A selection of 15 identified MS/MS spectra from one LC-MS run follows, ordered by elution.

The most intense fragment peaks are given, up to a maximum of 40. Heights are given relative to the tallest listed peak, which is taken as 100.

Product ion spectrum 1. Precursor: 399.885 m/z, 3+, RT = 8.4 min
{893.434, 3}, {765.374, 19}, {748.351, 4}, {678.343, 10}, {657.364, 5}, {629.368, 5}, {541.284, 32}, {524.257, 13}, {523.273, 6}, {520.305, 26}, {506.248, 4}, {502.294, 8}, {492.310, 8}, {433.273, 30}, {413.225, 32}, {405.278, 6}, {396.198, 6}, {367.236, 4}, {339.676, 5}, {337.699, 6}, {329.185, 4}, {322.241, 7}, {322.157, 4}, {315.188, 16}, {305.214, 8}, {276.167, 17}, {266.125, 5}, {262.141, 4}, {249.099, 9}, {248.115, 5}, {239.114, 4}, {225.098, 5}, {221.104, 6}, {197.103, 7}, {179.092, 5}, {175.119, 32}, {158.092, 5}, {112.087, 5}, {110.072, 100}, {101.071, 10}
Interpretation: [+304.2071]-QSHQHTR (secure)
Measured neutral mass: 1196.633 Da
Peak labels: 110.072 (imm H) | 541.284 (y4) | 413.225 (y3) | 175.119 (y1) | 433.273 (b1) | 520.305 (b2) | 765.374 (y6) | 276.167 (y2) | 524.257 (y4-17) | 101.071 (imm Q) | 678.343 (y5) | 492.310 (a2) | 305.214 (tag ion) | 502.294 (b2-18) | 197.103 (SH-28 internal) | 523.273 (y4-18) | 396.198 (y3-17) | 405.278 (a1) | 221.104 (HT-18 internal) | 112.087 (imm R-17) | 158.092 (y1-17) | 629.368 (a3) | 225.098 (SH internal) | 266.125 (HQ internal) | 657.364 (b3) | 339.676 (y5(2+)) | 748.351 (y6-17) | 262.141 (y4-18(2+)) | 239.114 (HT internal) | 329.185 (b3(2+))

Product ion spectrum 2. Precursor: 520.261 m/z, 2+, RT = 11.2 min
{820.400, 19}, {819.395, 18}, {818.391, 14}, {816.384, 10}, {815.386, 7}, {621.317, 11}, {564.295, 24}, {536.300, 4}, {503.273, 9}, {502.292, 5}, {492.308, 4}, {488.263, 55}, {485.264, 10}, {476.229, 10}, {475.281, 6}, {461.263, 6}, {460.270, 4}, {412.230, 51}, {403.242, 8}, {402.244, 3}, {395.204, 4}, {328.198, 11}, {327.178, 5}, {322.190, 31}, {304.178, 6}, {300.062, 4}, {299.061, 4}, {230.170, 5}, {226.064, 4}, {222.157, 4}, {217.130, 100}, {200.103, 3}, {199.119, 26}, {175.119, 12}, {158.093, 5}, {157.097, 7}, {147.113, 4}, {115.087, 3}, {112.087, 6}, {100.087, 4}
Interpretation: [+304.2071]-SGDGPM[+15.9949]R (probable)
Measured neutral mass: 1038.507 Da
Peak labels: 488.263 (p-64(2+)) | 412.230 (y4-64) | 564.295 (b3) | 175.119 (y1) | 621.317 (b4) | 476.229 (y4) | 112.087 (imm R-17) | 158.093 (y1-17) | 536.300 (a3)

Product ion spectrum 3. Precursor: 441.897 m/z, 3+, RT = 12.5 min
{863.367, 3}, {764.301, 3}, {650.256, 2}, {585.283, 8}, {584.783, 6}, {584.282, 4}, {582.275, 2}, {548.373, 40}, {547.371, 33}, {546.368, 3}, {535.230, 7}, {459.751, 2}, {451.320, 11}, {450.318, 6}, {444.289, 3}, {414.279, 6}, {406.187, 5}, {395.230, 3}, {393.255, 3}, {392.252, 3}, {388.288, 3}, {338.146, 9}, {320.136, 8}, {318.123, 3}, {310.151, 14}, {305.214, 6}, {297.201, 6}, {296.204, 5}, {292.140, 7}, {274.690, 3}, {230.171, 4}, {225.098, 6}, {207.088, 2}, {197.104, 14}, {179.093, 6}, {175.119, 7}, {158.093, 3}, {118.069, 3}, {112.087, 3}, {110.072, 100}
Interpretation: [+304.2071]-RVNDEAC[+57.0215]R (probable)
Measured neutral mass: 1322.669 Da
Peak labels: 175.119 (y1) | 535.230 (y4) | 305.214 (tag ion) | 406.187 (y3) | 863.367 (y7) | 112.087 (imm R-17) | 158.093 (y1-17) | 764.301 (y6) | 395.230 (b4(2+)) | 318.123 (y2-17) | 459.751 (b5(2+)) | 650.256 (y5)

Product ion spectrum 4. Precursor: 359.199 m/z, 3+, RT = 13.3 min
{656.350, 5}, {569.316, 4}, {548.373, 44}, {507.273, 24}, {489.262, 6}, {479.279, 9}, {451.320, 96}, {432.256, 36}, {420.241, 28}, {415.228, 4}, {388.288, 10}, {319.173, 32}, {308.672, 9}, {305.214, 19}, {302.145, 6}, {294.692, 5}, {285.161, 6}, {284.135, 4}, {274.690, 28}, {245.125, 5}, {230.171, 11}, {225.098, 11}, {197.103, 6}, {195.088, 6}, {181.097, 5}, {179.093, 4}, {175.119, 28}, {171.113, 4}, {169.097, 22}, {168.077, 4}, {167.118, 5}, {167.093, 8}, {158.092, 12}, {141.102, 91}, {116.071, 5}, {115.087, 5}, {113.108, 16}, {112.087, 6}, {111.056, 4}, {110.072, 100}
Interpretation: [+304.2071]-DSHLGSR (secure)
Measured neutral mass: 1074.575 Da
Peak labels: 110.072 (imm H) | 432.256 (y4) | 319.173 (y3) | 420.241 (b1) | 175.119 (y1) | 507.273 (b2) | 305.214 (tag ion) | 158.092 (y1-17) | 225.098 (SH internal) | 479.279 (a2) | 285.161 (y5(2+)) | 302.145 (y3-17) | 197.103 (SH-28 internal) | 489.262 (b2-18) | 112.087 (imm R-17) | 656.350 (y6) | 245.125 (y2-17) | 171.113 (LG internal) | 415.228 (y4-17) | 569.316 (y5)

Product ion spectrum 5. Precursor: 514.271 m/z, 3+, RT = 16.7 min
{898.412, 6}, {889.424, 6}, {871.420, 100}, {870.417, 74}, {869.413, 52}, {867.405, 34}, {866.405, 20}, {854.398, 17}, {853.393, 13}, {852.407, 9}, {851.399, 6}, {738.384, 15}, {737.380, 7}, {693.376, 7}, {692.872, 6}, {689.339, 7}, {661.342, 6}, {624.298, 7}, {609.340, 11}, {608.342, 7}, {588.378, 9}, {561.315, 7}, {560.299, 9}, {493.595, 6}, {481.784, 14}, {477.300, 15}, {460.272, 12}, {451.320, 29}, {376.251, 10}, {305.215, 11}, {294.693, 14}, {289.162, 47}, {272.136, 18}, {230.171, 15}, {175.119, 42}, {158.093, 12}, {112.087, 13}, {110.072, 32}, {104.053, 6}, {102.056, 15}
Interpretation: [+304.2071]-GM[+15.9949]DEAEHK[+304.2071] (probable)
Measured neutral mass: 1539.791 Da
Peak labels: 110.072 (imm H) | 451.320 (y1) | 102.056 (imm E) | 294.693 (y2(2+)) | 305.215 (tag ion) | 560.299 (b3-64) | 588.378 (y2) | 689.339 (b4-64) | 624.298 (b3) | 889.424 (b6-64) | 104.053 (imm M)

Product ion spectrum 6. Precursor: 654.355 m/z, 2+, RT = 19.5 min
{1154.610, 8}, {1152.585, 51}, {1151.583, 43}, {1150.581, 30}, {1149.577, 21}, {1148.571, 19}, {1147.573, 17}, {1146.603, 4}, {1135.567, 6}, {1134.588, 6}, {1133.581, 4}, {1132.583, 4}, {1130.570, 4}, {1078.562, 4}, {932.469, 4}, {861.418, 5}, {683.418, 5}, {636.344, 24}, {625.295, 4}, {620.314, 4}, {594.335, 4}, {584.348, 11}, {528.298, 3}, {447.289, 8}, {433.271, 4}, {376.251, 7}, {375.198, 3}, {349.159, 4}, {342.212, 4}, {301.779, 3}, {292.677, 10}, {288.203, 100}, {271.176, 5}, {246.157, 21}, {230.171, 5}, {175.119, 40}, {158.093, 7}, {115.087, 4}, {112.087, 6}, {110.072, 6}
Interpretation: [+304.2071]-AAHVYSEAR (secure)
Measured neutral mass: 1306.695 Da
Peak labels: 175.119 (y1) | 246.157 (y2) | 584.348 (b3) | 447.289 (b2) | 376.251 (b1) | 158.093 (y1-17) | 110.072 (imm H) | 112.087 (imm R-17) | 861.418 (y7) | 683.418 (b4) | 1133.581 (b8) | 342.212 (b4(2+)) | 625.295 (y5) | 375.198 (y3)

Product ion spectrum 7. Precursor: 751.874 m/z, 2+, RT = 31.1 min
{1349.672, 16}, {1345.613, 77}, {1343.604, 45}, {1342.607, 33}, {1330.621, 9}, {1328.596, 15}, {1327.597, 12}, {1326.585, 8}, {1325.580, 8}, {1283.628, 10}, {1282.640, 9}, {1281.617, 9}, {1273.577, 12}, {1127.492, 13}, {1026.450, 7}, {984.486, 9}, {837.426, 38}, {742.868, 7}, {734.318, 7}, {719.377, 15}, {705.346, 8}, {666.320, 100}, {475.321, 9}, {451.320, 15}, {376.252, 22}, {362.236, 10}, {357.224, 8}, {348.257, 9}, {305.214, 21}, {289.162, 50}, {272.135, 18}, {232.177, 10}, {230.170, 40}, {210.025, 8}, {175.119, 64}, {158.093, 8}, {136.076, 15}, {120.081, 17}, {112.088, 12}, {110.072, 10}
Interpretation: [+304.2071]-ATSSADFTENR (secure)
Measured neutral mass: 1501.733 Da
Peak labels: 666.320 (y5) | 175.119 (y1) | 289.162 (y2) | 837.426 (b6) | 376.252 (b1) | 305.214 (tag ion) | 272.135 (y2-17) | 120.081 (imm F) | 1127.492 (y10) | 112.088 (imm R-17) | 348.257 (a1) | 984.486 (b7) | 158.093 (y1-17) | 1026.450 (y9) | 742.868 (p-18(2+))

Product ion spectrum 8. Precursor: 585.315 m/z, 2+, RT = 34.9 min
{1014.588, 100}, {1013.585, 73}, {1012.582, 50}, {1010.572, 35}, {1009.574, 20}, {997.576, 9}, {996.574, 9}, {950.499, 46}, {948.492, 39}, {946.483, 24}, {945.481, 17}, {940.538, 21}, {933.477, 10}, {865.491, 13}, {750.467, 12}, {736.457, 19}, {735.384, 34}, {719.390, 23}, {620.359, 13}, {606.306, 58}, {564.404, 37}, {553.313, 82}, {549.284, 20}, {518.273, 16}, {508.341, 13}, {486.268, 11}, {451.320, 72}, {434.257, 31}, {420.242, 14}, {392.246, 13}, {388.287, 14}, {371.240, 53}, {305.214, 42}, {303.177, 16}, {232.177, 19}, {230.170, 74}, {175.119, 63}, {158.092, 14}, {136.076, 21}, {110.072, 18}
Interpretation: [+304.2071]-SVEDM[+15.9949]LR (probable)
Measured neutral mass: 1168.615 Da
Peak labels: 553.313 (p-64(2+)) | 175.119 (y1) | 371.240 (y3-64) | 305.214 (tag ion) | 735.384 (b4) | 158.092 (y1-17) | 392.246 (b1) | 620.359 (b3) | 486.268 (y4-64)

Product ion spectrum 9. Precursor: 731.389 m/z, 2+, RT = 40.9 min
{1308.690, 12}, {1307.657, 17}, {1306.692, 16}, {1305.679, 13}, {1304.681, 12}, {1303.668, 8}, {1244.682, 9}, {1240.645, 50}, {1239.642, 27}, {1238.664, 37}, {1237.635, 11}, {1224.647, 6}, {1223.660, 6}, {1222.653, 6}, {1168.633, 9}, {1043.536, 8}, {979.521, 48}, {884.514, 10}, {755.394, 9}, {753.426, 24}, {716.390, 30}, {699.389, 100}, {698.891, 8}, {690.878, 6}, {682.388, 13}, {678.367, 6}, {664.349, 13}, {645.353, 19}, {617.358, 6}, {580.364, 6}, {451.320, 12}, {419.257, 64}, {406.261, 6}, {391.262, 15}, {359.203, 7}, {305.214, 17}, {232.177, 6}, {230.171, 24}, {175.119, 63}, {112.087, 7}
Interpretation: [+304.2071]-NPEAPVM[+15.9949]LDR (probable)
Measured neutral mass: 1460.763 Da
Peak labels: 699.389 (p-64(2+)) | 419.257 (b1) | 175.119 (y1) | 979.521 (y9-64) | 716.390 (b4) | 753.426 (y7-64) | 645.353 (b3) | 305.214 (tag ion) | 391.262 (a1) | 682.388 (y6-64) | 112.087 (imm R-17) | 1223.660 (b9-64) | 617.358 (a3)

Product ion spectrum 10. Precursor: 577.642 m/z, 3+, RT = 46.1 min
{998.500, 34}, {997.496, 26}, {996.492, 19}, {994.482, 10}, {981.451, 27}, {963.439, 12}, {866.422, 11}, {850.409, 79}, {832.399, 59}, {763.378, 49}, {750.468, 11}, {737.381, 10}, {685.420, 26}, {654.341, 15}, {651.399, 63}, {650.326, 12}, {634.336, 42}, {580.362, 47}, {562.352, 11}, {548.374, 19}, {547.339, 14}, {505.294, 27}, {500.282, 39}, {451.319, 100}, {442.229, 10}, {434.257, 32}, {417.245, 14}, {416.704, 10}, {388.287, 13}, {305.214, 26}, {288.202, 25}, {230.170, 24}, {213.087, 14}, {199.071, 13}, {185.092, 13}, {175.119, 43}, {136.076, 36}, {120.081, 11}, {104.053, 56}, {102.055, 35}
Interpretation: [+304.2071]-EAEESMVAEK[+304.2071] (secure)
Measured neutral mass: 1729.904 Da
Peak labels: 451.319 (y1) | 850.409 (b5) | 651.399 (y3) | 832.399 (b5-18) | 104.053 (imm M) | 763.378 (b4) | 580.362 (y2) | 634.336 (b3) | 102.055 (imm E) | 434.257 (b1) | 505.294 (b2) | 981.451 (b6) | 305.214 (tag ion) | 963.439 (b6-18) | 750.468 (y4) | 562.352 (y2-18)

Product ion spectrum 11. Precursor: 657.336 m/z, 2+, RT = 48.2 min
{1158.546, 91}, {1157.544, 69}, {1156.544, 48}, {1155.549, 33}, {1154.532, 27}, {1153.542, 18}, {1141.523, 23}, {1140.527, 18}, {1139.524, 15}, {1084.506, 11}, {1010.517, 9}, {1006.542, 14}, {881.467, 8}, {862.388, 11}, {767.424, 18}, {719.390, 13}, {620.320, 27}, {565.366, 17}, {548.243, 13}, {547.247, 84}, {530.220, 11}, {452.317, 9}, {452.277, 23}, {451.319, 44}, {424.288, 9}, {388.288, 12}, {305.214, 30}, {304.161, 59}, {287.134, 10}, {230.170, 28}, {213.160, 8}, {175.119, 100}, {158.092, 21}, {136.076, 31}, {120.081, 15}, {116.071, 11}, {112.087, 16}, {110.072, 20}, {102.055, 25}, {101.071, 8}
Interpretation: [+304.2071]-FLSDNEER (secure)
Measured neutral mass: 1312.657 Da
Peak labels: 175.119 (y1) | 547.247 (y4) | 304.161 (y2) | 305.214 (tag ion) | 102.055 (imm E) | 452.277 (b1) | 158.092 (y1-17) | 767.424 (b4) | 565.366 (b2) | 112.087 (imm R-17) | 120.081 (imm F) | 530.220 (y4-17) | 862.388 (y7) | 287.134 (y2-17) | 1010.517 (b6) | 424.288 (a1) | 881.467 (b5)

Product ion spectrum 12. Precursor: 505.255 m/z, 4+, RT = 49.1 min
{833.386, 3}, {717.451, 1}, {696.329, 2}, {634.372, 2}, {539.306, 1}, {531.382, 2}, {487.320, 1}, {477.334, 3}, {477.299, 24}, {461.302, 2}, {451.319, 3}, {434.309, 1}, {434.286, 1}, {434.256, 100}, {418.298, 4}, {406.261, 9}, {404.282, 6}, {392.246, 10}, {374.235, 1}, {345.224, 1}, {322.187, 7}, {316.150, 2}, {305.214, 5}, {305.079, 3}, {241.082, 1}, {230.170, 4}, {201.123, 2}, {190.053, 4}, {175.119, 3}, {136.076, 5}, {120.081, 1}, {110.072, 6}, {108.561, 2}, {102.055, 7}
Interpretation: [+304.2071]-SLEEDVAHHTTGDFR (probable)
Measured neutral mass: 2016.991 Da
Peak labels: 392.246 (b1) | 322.187 (y2) | 102.055 (imm E) | 110.072 (imm H) | 305.214 (tag ion) | 175.119 (y1) | 477.334 (a2) | 833.386 (y7) | 696.329 (y6) | 634.372 (b3) | 487.320 (b2-18) | 120.081 (imm F)

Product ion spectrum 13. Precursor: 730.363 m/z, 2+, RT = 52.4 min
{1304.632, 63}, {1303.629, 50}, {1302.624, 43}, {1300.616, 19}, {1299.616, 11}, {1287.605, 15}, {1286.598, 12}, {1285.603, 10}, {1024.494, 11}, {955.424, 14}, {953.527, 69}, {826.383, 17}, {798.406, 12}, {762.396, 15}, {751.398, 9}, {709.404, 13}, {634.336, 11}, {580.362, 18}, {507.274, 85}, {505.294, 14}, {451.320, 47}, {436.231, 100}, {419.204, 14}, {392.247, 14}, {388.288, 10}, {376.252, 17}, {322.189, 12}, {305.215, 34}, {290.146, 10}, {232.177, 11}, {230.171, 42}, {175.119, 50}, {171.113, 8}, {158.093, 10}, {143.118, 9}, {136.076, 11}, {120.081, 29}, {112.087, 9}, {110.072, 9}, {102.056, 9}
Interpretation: [+304.2071]-AEEQFDNFR (secure)
Measured neutral mass: 1458.711 Da
Peak labels: 436.231 (y3) | 175.119 (y1) | 305.215 (tag ion) | 120.081 (imm F) | 376.252 (b1) | 826.383 (y6) | 1287.605 (b8 M+2) | 762.396 (b4) | 419.204 (y3-17) | 505.294 (b2) | 955.424 (y7) | 322.189 (y2) | 1286.598 (b8 M+1) | 634.336 (b3) | 1024.494 (b6) | 1285.603 (b8) | 158.093 (y1-17) | 112.087 (imm R-17) | 102.056 (imm E)

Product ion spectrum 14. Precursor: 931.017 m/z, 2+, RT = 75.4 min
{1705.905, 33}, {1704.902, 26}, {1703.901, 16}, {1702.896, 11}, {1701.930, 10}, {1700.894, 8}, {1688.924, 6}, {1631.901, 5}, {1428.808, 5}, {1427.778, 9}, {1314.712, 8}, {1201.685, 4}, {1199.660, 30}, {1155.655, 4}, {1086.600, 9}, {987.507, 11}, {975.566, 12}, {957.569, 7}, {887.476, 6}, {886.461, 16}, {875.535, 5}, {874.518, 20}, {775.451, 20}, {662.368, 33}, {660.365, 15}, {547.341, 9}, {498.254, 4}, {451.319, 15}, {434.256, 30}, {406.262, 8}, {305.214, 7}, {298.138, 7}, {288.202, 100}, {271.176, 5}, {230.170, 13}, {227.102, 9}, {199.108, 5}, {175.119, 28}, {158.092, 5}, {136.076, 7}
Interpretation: [+304.2071]-EIDLVTPEAVSDLR (secure)
Measured neutral mass: 1860.019 Da
Peak labels: 288.202 (y2) | 662.368 (b3) | 434.256 (b1) | 1199.660 (y11) | 175.119 (y1) | 874.518 (b5) | 775.451 (b4) | 886.461 (y8) | 660.365 (y6) | 975.566 (b6) | 987.507 (y9) | 1427.778 (y13) | 227.102 (PE internal) | 547.341 (b2) | 406.262 (a1) | 305.214 (tag ion) | 298.138 (PEA internal) | 271.176 (y2-17) | 158.092 (y1-17) | 199.108 (TP internal)

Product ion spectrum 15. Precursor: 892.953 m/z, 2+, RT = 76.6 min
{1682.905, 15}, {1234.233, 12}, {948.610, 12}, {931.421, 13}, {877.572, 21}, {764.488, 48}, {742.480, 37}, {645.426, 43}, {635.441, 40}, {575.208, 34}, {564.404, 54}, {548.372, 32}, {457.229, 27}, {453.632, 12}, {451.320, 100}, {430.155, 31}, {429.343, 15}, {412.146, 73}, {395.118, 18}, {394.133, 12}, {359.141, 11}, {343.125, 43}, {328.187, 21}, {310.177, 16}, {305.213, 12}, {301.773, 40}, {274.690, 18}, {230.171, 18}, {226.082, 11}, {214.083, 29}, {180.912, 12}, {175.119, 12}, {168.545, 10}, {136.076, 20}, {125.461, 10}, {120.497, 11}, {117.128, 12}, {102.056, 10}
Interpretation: [+42.0106]-GNESYEDAIEALK[+304.2071] (probable)
Measured neutral mass: 1783.891 Da
Peak labels: 451.320 (y1) | 412.146 (b4-18) | 564.404 (y2) | 764.488 (y4) | 343.125 (b3) | 635.441 (y3) | 575.208 (b5-18) | 430.155 (b4) | 214.083 (b2) | 877.572 (y5) | 136.076 (imm Y) | 305.213 (tag ion) | 948.610 (y6) | 102.056 (imm E)

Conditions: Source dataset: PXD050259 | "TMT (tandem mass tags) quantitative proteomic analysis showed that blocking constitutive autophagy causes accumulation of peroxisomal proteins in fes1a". The biological source of the sample is Arabidopsis thaliana. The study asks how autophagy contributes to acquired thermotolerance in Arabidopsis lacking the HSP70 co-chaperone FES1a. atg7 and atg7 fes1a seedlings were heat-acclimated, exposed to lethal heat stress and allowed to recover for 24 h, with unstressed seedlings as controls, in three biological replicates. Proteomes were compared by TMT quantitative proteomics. Recorded for this sample: material: seedlings; medium: MS solid medium. Enzyme: trypsin. Fragmentation was carried out by HCD, with Q Exactive HF as the instrument.